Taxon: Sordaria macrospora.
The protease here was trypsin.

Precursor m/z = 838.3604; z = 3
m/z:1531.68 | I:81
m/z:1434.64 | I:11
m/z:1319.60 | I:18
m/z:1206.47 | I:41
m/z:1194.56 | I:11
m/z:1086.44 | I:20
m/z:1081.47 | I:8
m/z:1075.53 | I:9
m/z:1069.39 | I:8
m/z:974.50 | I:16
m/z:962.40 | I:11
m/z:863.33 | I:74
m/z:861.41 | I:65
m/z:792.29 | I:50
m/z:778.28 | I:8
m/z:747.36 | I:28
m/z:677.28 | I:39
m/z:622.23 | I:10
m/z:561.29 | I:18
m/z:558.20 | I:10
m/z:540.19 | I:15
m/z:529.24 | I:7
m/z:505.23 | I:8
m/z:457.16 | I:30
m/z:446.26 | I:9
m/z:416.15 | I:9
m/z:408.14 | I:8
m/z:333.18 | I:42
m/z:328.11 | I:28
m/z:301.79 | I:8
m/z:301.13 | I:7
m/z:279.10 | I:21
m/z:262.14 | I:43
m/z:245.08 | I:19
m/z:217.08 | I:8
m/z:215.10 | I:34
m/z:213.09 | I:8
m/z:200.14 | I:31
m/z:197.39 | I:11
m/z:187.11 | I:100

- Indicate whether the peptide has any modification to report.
  No, none to report.

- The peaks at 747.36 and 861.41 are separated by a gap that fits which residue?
  The spacing of 114.05 matches asparagine (N), whose residue mass is 114.04.

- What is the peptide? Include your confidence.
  {"DVYDESSWPDDETLNWDIAKD": "99%"}

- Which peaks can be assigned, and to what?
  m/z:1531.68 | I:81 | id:y13
m/z:1434.64 | I:11 | id:y12
m/z:1319.60 | I:18 | id:y11
m/z:1206.47 | I:41 | id:none
m/z:1194.56 | I:11 | id:none
m/z:1086.44 | I:20 | id:none
m/z:1081.47 | I:8 | id:none
m/z:1075.53 | I:9 | id:y9
m/z:1069.39 | I:8 | id:none
m/z:974.50 | I:16 | id:y8
m/z:962.40 | I:11 | id:none
m/z:863.33 | I:74 | id:none
m/z:861.41 | I:65 | id:y7
m/z:792.29 | I:50 | id:none
m/z:778.28 | I:8 | id:b7-H2O
m/z:747.36 | I:28 | id:y6
m/z:677.28 | I:39 | id:none
m/z:622.23 | I:10 | id:b5
m/z:561.29 | I:18 | id:y5
m/z:558.20 | I:10 | id:PDDET internal
m/z:540.19 | I:15 | id:none
m/z:529.24 | I:7 | id:LNWD internal
m/z:505.23 | I:8 | id:none
m/z:457.16 | I:30 | id:PDDE internal
m/z:446.26 | I:9 | id:y4
m/z:416.15 | I:9 | id:NWD internal
m/z:408.14 | I:8 | id:YDE internal
m/z:333.18 | I:42 | id:y3
m/z:328.11 | I:28 | id:PDD internal
m/z:301.79 | I:8 | id:none
m/z:301.13 | I:7 | id:NW internal
m/z:279.10 | I:21 | id:YD internal
m/z:262.14 | I:43 | id:y2
m/z:245.08 | I:19 | id:DE internal
m/z:217.08 | I:8 | id:ES internal
m/z:215.10 | I:34 | id:b2
m/z:213.09 | I:8 | id:PD internal
m/z:200.14 | I:31 | id:AK internal
m/z:197.39 | I:11 | id:none
m/z:187.11 | I:100 | id:a2

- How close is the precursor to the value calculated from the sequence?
  The m/z should be 838.3591 in theory, so the error is +1.6 ppm.

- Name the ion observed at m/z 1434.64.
  m/z: 1434.64 | Ion: y12 | Description: the last 12 residues (DDETLNWDIAKD), charge 1+

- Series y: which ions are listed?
  y2, y3, y4, y5, y6, y7, y8, y9, y11, y12 and y13.

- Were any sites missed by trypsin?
  The chain stayed uncut after K20, which makes 1.